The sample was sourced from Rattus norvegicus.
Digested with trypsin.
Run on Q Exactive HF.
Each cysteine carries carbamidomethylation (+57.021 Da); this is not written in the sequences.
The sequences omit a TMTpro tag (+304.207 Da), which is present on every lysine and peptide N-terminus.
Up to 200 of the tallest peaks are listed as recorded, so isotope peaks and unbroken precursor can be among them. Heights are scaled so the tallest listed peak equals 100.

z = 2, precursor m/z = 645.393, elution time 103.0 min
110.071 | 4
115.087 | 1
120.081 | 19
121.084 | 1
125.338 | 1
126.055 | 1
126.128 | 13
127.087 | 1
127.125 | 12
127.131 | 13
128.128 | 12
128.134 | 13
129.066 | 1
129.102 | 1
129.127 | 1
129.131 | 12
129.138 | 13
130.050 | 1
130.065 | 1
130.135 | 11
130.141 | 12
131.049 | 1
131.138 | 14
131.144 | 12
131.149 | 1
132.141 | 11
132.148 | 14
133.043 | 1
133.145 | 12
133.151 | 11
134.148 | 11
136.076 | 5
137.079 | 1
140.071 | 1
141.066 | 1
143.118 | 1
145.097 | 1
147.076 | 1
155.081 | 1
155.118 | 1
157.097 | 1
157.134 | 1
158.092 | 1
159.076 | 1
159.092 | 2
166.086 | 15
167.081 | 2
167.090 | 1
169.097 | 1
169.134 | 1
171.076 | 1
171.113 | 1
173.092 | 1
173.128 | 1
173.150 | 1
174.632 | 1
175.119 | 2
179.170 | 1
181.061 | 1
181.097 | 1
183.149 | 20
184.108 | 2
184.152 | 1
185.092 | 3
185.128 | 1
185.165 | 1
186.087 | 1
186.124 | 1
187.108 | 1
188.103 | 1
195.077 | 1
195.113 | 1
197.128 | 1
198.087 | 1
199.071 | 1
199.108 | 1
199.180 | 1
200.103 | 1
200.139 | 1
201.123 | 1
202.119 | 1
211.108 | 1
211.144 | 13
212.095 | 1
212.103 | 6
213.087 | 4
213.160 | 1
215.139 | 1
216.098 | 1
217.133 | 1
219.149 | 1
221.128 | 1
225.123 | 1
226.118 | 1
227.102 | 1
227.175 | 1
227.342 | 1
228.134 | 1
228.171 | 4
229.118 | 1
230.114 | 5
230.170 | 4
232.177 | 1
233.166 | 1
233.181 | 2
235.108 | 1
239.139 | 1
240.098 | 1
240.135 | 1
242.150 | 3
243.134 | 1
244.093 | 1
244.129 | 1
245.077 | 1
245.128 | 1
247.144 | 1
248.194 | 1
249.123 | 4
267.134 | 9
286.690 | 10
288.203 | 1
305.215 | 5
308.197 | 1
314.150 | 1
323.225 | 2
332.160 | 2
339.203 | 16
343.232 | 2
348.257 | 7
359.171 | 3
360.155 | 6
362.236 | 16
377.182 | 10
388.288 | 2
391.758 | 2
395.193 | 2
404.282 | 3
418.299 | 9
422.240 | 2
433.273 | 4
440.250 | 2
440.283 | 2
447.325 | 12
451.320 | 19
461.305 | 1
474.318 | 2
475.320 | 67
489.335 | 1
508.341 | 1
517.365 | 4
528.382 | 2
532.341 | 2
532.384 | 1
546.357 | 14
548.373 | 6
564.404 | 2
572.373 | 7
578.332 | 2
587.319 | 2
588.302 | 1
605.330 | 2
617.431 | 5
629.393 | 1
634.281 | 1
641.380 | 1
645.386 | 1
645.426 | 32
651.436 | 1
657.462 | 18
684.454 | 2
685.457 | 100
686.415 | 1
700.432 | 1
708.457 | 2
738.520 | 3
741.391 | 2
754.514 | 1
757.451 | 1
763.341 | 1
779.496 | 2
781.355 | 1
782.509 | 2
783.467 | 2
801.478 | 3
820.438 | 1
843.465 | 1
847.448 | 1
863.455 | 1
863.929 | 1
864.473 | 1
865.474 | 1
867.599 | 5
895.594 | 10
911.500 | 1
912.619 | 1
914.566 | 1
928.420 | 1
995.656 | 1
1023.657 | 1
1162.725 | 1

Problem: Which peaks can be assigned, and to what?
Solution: 166.086 y1 +F | 267.134 y2 +T | 395.193 y3 +Q | 605.330 y5 +PI | 362.236 b1 +G | 475.320 b2 +I | 572.373 b3 +P | 685.457 b4 +L | 782.509 b5 +P | 895.594 b6 +I | 1023.657 b7 +Q | 249.123 y2-H2O | 377.182 y3-H2O | 587.319 y5-H2O | 588.302 y5-NH3 | 447.325 a2 | 657.462 a4 | 754.514 a5 | 867.599 a6 | 995.656 a7 | 183.149 int. IP-CO | 202.119 int. QT-CO | 211.144 int. IP | 212.103 int. QT-H2O | 230.114 int. QT | 242.150 int. IQ | 308.197 int. PLP | 339.203 int. PIQ | 440.250 int. PIQT | 120.081 Imm-F | 305.215 cleaved tag | 126.128 reporter | 127.125 reporter | 127.131 reporter | 128.128 reporter | 128.134 reporter | 129.127 reporter | 129.131 reporter | 129.138 reporter | 130.135 reporter | 130.141 reporter | 131.138 reporter | 131.144 reporter | 131.149 reporter | 132.141 reporter | 132.148 reporter | 133.145 reporter | 133.151 reporter | 134.148 reporter | 121.084 Imm-F 13C | 167.090 y1 13C | 184.152 int. IP-CO 13C

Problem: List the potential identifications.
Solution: GIPLPIQTF, probability 0.99

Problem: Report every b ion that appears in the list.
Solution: b1, b2, b3, b4, b5, b6 and b7.

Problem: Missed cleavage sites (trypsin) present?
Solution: The peptide contains none.

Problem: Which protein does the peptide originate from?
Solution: Unc-80 homolog, NALCN channel complex subunit (Unc80, D3ZXX3), residues 17 to 25 (shared; other genes: 1).

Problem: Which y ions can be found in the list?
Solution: y1, y2, y3 and y5.